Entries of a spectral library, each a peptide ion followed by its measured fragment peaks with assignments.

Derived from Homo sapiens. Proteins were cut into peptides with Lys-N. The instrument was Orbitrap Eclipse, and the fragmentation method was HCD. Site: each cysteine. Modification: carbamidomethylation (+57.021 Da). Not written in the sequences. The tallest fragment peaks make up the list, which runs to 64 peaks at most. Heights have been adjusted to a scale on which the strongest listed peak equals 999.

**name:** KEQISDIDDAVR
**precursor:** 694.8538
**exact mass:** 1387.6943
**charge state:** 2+
Product m/z	RelativeIntensity	assignment
120.413	51
129.102	693
175.118	119	y1
195.112	67
229.040	164
240.135	207	b2-18
258.109	80	internal-EQ
258.144	100	b2
263.471	53
326.452	51
345.224	138	y3
368.194	66	b3-18
386.200	98	b3
460.252	237	y4
464.239	50
471.292	85	a4
499.295	72	b4
557.280	94	y10-18^2
566.257	46
575.281	128	y5
642.315	83
685.847	170	precursor-18^2
686.338	210	precursor-17^2
688.355	293	y6
701.342	67	b6
803.396	208	y7
890.418	999	y8
1003.495	538	y9
1090.449	59
1113.547	76	y10-18
1114.539	203	y10-17
1131.557	494	y10
1242.599	64	y11-18
1260.603	509	y11
Assignment confidence: secure, 99%

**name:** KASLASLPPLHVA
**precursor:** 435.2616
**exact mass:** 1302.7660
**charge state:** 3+
Product m/z	RelativeIntensity	assignment
120.081	112
129.102	130
136.381	50
189.123	72	y2
201.123	58	internal-SL
202.250	57
209.138	80	internal-HV-28
216.387	61
223.129	68
229.007	99
229.039	259
237.135	82	internal-HV
254.152	79
270.179	77
317.187	350	y6^2
326.181	222	y3
343.194	74	internal-ASLA
345.835	58
348.202	184	internal-PLH
400.259	69	b4
417.256	62
445.254	428	internal-PPLH
447.270	120	internal-PLHV
449.247	76
453.910	62
471.288	100	b5
516.326	117
530.335	72
536.318	341	y5
540.311	302	b6-18
544.326	86	internal-PPLHV
558.322	445	b6
633.368	999	y6
635.385	61
671.411	132	b7
Assignment confidence: secure, 99%